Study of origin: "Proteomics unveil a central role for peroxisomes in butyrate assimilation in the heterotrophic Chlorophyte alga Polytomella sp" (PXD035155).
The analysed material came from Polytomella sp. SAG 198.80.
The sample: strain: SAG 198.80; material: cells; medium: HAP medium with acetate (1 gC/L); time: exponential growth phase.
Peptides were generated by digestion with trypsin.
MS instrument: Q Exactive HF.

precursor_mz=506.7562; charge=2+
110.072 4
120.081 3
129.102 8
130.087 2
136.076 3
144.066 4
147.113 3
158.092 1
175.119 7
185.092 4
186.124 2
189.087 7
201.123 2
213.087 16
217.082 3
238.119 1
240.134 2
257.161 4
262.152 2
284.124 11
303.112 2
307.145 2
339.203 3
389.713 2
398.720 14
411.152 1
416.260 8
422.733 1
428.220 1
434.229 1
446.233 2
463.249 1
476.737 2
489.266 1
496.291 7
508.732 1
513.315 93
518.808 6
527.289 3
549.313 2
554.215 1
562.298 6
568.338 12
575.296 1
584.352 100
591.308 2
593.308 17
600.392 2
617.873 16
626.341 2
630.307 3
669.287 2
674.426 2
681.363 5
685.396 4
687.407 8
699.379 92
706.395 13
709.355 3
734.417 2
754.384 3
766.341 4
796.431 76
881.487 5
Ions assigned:
175.12 → y_1 +R
416.26 → y_4 +GLA
513.32 → y_5 +P
257.16 → y_5^2
584.35 → y_6 +A
699.38 → y_7 +D
796.43 → y_8 +P
398.72 → y_8^2
217.08 → b_2 +DT
158.09 → y_1-NH3
496.29 → y_5-NH3
681.36 → y_7-H2O
389.71 → y_8-H2O^2
411.15 → b_4-H2O
189.09 → a_2
185.09 → internal-PD-CO
213.09 → internal-PD
284.12 → internal-PDA
339.20 → internal-APGL
Ranked matches:
1. DTPDAPGLAR - 0.99
Chemical formula: C42H69N13O16
Precursor error: -0.7 ppm
Source protein: Uncharacterized protein (PPAR00522_LOCUS15600, A0A7S0VAM7)
Location: 330-339
Order not fixed by the main ion series: D1-T2, G7-A9